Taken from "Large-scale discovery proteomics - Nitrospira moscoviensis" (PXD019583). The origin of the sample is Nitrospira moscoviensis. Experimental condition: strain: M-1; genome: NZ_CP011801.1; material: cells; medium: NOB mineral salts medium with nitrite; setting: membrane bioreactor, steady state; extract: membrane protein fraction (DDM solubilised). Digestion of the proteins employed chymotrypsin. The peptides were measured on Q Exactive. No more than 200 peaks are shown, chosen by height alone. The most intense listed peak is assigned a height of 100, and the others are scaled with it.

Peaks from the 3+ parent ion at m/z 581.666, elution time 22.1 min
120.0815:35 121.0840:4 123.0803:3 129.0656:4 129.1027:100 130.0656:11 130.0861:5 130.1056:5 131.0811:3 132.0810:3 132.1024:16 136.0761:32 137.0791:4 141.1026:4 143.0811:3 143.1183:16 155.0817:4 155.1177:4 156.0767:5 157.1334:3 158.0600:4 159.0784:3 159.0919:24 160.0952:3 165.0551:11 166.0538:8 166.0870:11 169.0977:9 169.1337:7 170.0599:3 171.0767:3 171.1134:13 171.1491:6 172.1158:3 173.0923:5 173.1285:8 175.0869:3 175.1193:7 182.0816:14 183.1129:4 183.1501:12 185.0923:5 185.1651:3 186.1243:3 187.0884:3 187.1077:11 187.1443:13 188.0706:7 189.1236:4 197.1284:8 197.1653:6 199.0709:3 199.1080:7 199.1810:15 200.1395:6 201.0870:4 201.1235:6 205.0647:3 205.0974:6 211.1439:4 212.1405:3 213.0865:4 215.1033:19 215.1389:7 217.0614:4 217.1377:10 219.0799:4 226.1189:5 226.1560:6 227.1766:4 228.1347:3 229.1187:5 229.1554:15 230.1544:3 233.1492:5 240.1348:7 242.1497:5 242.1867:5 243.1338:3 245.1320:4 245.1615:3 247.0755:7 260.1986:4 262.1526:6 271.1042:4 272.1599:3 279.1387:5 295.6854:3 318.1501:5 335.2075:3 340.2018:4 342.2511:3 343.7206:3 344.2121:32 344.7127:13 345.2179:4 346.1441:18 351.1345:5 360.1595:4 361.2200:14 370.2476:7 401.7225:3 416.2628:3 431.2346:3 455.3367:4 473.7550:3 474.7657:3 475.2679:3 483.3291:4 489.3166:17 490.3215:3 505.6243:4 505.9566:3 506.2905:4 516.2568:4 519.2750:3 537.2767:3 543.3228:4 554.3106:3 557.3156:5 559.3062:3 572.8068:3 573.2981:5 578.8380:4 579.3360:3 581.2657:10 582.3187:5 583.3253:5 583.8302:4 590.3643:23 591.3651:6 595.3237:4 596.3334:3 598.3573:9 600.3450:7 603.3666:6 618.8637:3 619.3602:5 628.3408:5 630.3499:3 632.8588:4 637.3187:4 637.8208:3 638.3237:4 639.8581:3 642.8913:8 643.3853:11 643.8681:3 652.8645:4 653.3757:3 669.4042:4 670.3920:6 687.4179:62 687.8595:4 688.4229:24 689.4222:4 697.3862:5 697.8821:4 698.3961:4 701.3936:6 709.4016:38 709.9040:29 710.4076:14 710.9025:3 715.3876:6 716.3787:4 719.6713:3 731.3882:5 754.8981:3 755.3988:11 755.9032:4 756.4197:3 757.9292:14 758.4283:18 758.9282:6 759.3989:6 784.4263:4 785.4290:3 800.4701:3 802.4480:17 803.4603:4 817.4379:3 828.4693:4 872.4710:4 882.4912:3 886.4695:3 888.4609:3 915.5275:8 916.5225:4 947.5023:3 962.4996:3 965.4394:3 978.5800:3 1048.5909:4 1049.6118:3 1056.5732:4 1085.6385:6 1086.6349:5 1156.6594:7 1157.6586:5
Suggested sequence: VDMIKAGIIDPTKVSR
Probability correct: 99%
Modified residues: none
Monoisotopic mass: 1741.9760 Da
Matched intensity: 28%
Backbone bonds with an ion: 14 of 15
Source protein: Chaperonin GroEL (groEL, A0A0K2G9S5)
Protein positions: 485-500
Stretches of unproven order: V1-D2
Annotated peaks:
| m/z | ion |
|---|---|
| 175.1193 | y1+ |
| 187.1077 | a2+ |
| 215.1033 | b2+ |
| 242.1497 | internal AGI |
| 245.1615 | y4++ |
| 262.1526 | y2+ |
| 295.6854 | y5++ |
| 318.1501 | a3+ |
| 335.2075 | y6-H2O++ |
| 344.2121 | y6++ |
| 344.7127 | y6++ isotope |
| 345.2179 | y6++ 2nd isotope |
| 346.1441 | b3+ |
| 360.1595 | internal DMI |
| 361.2200 | y3+ |
| 370.2476 | internal IKAG |
| 401.7225 | y7++ |
| 489.3166 | y4+ |
| 490.3215 | y4+ isotope |
| 506.2905 | y9-NH3++ |
| 543.3228 | y10++ |
| 578.8380 | y11++ |
| 579.3360 | y11++ isotope |
| 590.3643 | y5+ |
| 591.3651 | y5+ isotope |
| 642.8913 | y12++ |
| 669.4042 | y6-H2O+ |
| 670.3920 | y6-NH3+ |
| 687.4179 | y6+ |
| 688.4229 | y6+ isotope |
| 689.4222 | y6+ 2nd isotope |
| 715.3876 | b7+ |
| 784.4263 | y7-H2O+ |
| 785.4290 | y7-H2O+ isotope |
| 800.4701 | a8+ |
| 802.4480 | y7+ |
| 828.4693 | b8+ |
| 915.5275 | y8+ |
| 1056.5732 | b10+ |
| 1085.6385 | y10+ |
| 1086.6349 | y10+ isotope |
| 1156.6594 | y11+ |
| 1157.6586 | y11+ isotope |